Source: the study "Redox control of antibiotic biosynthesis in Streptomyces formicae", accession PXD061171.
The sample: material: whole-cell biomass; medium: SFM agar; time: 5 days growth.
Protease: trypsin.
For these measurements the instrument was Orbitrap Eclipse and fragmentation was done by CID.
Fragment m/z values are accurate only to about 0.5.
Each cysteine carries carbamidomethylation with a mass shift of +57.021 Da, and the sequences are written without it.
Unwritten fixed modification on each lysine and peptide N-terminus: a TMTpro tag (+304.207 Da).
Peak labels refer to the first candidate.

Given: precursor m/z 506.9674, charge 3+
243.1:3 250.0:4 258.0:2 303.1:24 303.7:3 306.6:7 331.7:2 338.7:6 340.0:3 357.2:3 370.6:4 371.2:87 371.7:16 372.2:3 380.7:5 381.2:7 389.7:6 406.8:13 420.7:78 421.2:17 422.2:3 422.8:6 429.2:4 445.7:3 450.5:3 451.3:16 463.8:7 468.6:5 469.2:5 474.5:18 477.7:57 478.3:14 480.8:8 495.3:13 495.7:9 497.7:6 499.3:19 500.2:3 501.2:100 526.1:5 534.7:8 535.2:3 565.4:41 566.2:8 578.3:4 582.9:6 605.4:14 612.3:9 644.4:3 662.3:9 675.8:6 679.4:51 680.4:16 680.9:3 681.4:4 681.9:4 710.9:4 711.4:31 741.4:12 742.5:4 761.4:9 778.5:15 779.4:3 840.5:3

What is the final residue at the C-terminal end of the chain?
Lysine, written K.

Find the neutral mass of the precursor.
It comes to 1517.880 Da, via (m/z − 1.00728) × 3.

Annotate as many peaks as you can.
451.3 → y1 +K
565.4 → y3 +GG
679.4 → y4 +N
778.5 → y5 +V
389.7 → y5++
499.3 → b2 +GH
612.3 → b3 +I
741.4 → b4 +E
371.2 → b4++
840.5 → b5 +V
420.7 → b5++
477.7 → b6++ +N
534.7 → b8++ +GG
761.4 → y5-NH3
501.2 → precursor-H2O+++
500.2 → b2 M+1
566.2 → y3 M+1
680.4 → y4 M+1
742.5 → b4 M+1
779.4 → y5 M+1

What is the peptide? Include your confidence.
  GHIEVNGGK, confident

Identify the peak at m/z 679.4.
That peak, m/z 679.4, is y4: the last 4 residues (NGGK), charge 1+.

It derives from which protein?
Small ribosomal subunit protein uS4 (rpsD, A0A291Q476), residues 117 to 125.

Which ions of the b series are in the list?
b2, b3, b4, b5, b6 and b8.

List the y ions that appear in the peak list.
y1, y3, y4 and y5.